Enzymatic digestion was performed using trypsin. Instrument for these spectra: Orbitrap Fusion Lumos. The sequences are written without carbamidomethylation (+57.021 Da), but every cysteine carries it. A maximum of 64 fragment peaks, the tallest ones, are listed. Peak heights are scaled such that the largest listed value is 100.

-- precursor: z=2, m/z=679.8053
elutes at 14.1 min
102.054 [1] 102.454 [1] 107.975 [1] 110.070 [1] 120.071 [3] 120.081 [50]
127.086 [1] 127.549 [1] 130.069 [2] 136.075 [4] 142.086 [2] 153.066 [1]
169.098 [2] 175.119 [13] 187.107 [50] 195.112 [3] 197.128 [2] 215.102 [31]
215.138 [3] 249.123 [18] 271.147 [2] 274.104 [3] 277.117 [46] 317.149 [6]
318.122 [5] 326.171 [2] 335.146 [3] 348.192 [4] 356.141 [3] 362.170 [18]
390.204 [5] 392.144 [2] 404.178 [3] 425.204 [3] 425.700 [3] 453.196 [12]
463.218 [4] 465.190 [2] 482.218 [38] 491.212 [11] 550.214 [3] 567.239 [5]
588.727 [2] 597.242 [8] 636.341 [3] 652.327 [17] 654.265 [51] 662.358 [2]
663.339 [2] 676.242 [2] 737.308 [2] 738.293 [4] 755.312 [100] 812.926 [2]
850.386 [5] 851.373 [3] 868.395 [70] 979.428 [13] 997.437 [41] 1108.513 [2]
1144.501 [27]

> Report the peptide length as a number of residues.
Peptide length = 11 residues.

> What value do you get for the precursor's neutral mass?
1357.596 Da, the result of (m/z minus 1.00728) times 2.

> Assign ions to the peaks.
102.05 imm(E)
120.08 imm(F)
175.12 y(1)
187.11 a(2)
197.13 int LT-H2O
215.10 b(2)
215.14 int LT
249.12 int FE-CO
274.10 int TGD
277.12 int FE
318.12 y(2)-NH3
335.15 y(2)
362.17 b(3)
390.20 int FEL
425.70 y(7)-H2O²⁺
463.22 a(4)
465.19 y(3)-NH3
482.22 y(3)
491.21 b(4)
597.24 y(4)
654.27 y(5)
737.31 y(6)-H2O
755.31 y(6)
850.39 y(7)-H2O
851.37 y(7)-NH3
868.40 y(7)
979.43 y(8)-H2O
997.44 y(8)
1144.50 y(9)

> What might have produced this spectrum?
DVFELTGDFCR
Confidence: 99%
Other possibilities: -